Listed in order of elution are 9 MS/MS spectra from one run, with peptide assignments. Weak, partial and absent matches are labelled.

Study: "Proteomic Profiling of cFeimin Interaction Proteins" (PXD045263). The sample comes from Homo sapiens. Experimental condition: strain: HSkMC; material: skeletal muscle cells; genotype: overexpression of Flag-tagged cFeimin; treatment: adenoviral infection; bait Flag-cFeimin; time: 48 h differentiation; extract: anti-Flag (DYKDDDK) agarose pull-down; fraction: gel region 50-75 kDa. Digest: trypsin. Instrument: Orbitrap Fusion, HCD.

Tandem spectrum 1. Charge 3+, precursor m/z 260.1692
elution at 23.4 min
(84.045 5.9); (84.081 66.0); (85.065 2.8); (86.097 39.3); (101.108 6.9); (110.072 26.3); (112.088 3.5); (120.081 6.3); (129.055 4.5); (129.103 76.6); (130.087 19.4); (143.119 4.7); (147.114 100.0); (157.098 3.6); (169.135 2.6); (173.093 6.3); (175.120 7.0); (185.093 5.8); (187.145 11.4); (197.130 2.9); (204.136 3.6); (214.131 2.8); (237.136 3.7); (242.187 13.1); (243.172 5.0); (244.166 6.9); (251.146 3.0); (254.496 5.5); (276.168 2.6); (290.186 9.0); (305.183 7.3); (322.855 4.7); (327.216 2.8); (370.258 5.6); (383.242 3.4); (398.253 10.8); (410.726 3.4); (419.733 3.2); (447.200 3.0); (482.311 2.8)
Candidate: KAPVHVK (0.95)
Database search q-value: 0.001 | Residues whose order the peaks leave open: K1-A2, H5-V6
Fragment assignments: 147.114 y1 | 129.103 y1-H2O | 84.081 Imm-K-NH3 | 110.072 Imm-H | 130.087 y1-NH3 | 290.186 y5^2 | 101.108 a1 | 254.496 prec-NH3^3 | 383.242 y3 | 482.311 y4

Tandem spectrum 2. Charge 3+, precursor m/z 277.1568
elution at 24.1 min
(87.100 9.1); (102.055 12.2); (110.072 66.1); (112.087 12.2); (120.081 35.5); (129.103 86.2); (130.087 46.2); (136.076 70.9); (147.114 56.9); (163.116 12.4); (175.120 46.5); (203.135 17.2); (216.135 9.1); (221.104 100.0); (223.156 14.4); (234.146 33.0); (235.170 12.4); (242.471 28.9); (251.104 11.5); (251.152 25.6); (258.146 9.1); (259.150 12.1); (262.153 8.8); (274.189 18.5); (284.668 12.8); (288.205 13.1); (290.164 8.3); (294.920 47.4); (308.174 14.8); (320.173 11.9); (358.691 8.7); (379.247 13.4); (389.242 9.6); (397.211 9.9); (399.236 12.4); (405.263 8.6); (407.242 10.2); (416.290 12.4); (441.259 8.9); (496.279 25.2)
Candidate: KQTNPNK (0.45)
Fragment assignments: 129.103 y1-H2O | 147.114 y1 | 130.087 y1-NH3

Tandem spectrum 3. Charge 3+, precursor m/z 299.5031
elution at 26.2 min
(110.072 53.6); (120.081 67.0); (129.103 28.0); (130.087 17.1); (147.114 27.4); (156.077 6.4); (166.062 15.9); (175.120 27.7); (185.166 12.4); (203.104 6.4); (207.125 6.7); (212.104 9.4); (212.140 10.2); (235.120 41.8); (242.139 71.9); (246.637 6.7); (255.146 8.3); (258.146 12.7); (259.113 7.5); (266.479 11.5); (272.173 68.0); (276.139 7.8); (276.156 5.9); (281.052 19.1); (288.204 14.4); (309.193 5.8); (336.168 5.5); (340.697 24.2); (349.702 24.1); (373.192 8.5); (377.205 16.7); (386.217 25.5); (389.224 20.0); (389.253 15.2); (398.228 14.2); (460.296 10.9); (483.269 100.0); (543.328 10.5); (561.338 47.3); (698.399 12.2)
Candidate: TPHTATLR (0.99)
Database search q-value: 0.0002 | Residues whose order the peaks leave open: T4-A5
Fragment assignments: 110.072 Imm-H | 561.338 y5 | 175.120 y1 | 340.697 y6-H2O^2 | 349.702 y6^2 | 389.224 y7-H2O^2 | 389.253 y3 | 288.204 y2 | 398.228 y7^2 | 698.399 y6 | 543.328 y5-H2O | 336.168 b3

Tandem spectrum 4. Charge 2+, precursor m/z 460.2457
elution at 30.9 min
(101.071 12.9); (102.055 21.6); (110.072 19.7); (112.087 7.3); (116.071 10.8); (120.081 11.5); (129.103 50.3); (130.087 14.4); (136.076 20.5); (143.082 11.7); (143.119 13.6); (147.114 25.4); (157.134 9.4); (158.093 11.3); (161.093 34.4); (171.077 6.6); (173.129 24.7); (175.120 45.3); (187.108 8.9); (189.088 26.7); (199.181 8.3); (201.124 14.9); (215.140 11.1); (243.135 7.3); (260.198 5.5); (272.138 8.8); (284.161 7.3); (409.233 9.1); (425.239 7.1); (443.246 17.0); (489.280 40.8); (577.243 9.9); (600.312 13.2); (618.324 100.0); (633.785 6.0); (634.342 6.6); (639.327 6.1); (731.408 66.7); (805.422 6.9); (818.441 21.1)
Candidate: TSIETNVR (0.99)
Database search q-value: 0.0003 | Residues whose order the peaks leave open: T5-V7
Fragment assignments: 618.324 y5 | 731.408 y6 | 175.120 y1 | 489.280 y4 | 161.093 a2 | 189.088 b2 | 173.129 int(SI-CO) | 102.055 Imm-E | 818.441 y7 | 201.124 int(SI) | 600.312 y5-H2O | 158.093 y1-NH3 | 215.140 int(IE-CO) | 284.161 b3-H2O | 112.087 Imm-R-NH3 | 243.135 int(IE) | 171.077 b2-H2O

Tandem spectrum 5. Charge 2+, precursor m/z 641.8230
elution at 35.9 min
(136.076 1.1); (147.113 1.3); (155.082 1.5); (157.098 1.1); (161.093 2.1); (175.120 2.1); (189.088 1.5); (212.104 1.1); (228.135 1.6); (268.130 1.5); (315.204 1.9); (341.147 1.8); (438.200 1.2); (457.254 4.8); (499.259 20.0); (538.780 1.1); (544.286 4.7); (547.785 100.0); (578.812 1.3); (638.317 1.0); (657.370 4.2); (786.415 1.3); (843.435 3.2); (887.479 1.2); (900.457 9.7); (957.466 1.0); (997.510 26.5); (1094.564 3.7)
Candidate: TSPPGGELSPGAGR (0.99)
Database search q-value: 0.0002 | Residues whose order the peaks leave open: T1-S2, P10-G13
Fragment assignments: 547.785 y12^2 | 997.510 y11 | 499.259 y11^2 | 900.457 y10 | 457.254 y5 | 544.286 y6 | 657.370 y7 | 1094.564 y12 | 843.435 y9 | 161.093 a2 | 175.120 y1 | 341.147 int(PGGE) | 268.130 b3-H2O | 155.082 int(PG) | 189.088 b2 | 786.415 y8 | 438.200 int(PPGGE) | 212.104 int(PGG) | 538.780 y12-H2O^2

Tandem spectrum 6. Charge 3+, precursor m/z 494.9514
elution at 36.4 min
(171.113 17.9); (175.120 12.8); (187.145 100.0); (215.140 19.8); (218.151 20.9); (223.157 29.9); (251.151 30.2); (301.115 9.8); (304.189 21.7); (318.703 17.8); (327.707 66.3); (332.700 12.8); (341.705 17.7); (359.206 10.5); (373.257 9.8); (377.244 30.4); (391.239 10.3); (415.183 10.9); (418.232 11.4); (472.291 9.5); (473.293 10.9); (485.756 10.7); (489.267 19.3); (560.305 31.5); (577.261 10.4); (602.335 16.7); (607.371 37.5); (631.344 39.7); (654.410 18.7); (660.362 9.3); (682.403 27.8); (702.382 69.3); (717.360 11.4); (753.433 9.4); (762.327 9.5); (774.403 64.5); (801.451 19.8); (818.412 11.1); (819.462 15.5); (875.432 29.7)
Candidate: GRKPGSVVAAAAAEAK (0.90)
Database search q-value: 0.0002 | Residues whose order the peaks leave open: G1-V7, A13-E14, A15-K16
Fragment assignments: 702.382 y8 | 631.344 y7 | 560.305 y6 | 682.403 b7 | 218.151 y2 | 801.451 y9 | 489.267 y5 | 654.410 a7 | 341.705 b7^2 | 332.700 b7-H2O^2 | 418.232 y4 | 391.239 b8^2 | 660.362 b15-NH3^2

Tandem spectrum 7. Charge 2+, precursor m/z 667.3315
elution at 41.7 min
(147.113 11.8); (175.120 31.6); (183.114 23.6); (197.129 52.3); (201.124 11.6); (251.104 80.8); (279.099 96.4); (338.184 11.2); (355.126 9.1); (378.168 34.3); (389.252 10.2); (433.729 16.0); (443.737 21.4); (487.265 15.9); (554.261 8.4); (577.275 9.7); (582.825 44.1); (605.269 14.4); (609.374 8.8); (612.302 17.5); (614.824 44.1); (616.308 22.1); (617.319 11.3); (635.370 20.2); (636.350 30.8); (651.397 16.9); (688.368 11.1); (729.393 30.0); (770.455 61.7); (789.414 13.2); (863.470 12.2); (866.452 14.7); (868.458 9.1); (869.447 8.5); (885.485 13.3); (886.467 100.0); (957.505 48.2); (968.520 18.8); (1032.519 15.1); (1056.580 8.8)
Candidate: [Gln->pyro-Glu]-QQDLHLESPQR (0.90)
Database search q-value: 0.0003 | Residues whose order the peaks leave open: Q1-D3, S8-Q10
Fragment assignments: 175.120 y1 | 729.393 y6 | 616.308 y5 | 433.729 y7^2 | 487.265 y4 | 866.452 y7 | 605.269 b5 | 577.275 a5 | 355.126 b3

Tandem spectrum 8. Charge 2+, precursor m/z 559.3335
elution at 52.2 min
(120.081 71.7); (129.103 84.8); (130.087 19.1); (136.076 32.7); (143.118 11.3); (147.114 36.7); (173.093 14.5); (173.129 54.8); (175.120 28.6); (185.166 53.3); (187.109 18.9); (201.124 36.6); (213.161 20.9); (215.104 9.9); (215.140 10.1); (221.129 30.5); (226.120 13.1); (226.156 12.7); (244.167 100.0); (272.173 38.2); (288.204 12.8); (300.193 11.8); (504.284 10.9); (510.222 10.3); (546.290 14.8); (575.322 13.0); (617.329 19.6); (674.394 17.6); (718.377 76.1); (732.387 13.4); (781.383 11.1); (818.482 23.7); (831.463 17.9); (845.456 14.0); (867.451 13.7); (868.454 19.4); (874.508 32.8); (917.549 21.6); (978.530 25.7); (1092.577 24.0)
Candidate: SIVAFLKDPK (0.90)
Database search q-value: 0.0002 | Residues whose order the peaks leave open: S1-I2, A4-D8
Fragment assignments: 244.167 y2 | 129.103 y1-H2O | 120.081 Imm-F | 173.129 a2 | 147.114 y1 | 201.124 b2 | 874.508 b8 | 818.482 y7 | 917.549 y8 | 130.087 y1-NH3 | 226.156 y2-H2O | 300.193 b3 | 504.284 int(FLKD)

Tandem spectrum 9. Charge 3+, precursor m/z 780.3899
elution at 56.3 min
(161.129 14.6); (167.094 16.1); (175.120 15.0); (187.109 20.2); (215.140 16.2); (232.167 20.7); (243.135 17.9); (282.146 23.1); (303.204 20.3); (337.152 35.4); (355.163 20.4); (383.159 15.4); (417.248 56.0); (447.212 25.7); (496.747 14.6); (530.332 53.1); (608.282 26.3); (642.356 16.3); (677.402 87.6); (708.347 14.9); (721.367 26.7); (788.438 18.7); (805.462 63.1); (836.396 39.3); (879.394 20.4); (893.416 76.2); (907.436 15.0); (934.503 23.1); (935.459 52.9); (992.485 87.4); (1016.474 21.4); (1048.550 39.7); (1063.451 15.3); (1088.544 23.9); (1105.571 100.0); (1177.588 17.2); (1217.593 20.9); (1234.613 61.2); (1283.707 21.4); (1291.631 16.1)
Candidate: EKISKGEYGNAGIM[Oxidation]AEVEELR (0.90)
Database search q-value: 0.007 | Residues whose order the peaks leave open: E1-A11, I13-E18, E19-L20
Fragment assignments: 1105.571 y9 | 1234.613 b12 | 417.248 y3 | 1088.544 b10-H2O | 1217.593 b12-NH3 | 1177.588 b11 | 175.120 y1